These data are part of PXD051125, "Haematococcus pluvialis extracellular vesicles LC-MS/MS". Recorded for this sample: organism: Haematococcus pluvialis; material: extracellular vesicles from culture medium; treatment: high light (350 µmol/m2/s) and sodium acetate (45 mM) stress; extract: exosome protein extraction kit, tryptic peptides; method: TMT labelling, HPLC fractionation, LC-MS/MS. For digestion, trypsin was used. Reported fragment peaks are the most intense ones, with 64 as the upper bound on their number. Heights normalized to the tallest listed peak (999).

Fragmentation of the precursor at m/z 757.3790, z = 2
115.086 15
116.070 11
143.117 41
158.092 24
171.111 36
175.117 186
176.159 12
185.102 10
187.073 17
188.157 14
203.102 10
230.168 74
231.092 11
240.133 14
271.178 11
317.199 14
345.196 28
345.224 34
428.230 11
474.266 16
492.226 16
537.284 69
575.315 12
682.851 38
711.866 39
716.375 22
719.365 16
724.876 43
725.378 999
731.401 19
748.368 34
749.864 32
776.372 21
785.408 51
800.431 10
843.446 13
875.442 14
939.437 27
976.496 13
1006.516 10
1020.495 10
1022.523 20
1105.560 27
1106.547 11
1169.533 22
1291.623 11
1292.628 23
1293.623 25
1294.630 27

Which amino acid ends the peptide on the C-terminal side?
Arginine [R].

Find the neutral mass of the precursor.
Result 1512.743 Da; calc: (m/z − 1.00728) × 2.

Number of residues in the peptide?
Peptide length = 11 residues.

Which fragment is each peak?
158.09 → y1-NH3
175.12 → y1
230.17 → cleaved tag
271.18 → y2-NH3
317.20 → a1
345.20 → b1
345.22 → y3
428.23 → b2-CH4SO
474.27 → y4
492.23 → b2
575.32 → y5
725.38 → precursor-CH4SO^2
731.40 → y7
748.37 → precursor-H2O^2
776.37 → b5-CH4SO
875.44 → b6-CH4SO
939.44 → b6
976.50 → b7-CH4SO
1022.52 → y9
1105.56 → y10-CH4SO
1169.53 → b8

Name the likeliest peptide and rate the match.
(tmt)-DM(ox)YQGVTEGLR (0.99)